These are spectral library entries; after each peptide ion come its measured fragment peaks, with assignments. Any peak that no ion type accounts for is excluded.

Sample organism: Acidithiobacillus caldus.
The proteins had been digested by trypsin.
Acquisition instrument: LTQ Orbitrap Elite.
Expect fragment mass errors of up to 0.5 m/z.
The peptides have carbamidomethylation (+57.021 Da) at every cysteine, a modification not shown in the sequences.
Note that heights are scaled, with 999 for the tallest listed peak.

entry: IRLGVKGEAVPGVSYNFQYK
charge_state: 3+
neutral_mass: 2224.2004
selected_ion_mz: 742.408
mz: [253.10, 270.20, 512.31, 539.37, 540.40, 601.79, 667.53, 682.85, 724.39, 725.47, 862.47, 924.51, 949.42, 950.56, 958.55, 1023.62, 1024.63, 1105.57, 1106.54, 1202.61, 1301.57]
height: [87, 48, 478, 267, 78, 686, 199, 96, 533, 94, 89, 78, 220, 66, 58, 472, 291, 90, 51, 999, 16]
ann: ["b2-NH3+", "b2+", "b10++", "b5+", "b5+ isotope", "y10++", "b6+", "b14++", "b7+", "b7+ isotope", "y6+", "b9+", "y7+", "y7+ isotope", "b18++", "b10+", "b10+ isotope", "y9+", "y9+ isotope", "y10+", "y11+"]
Conf.: 99%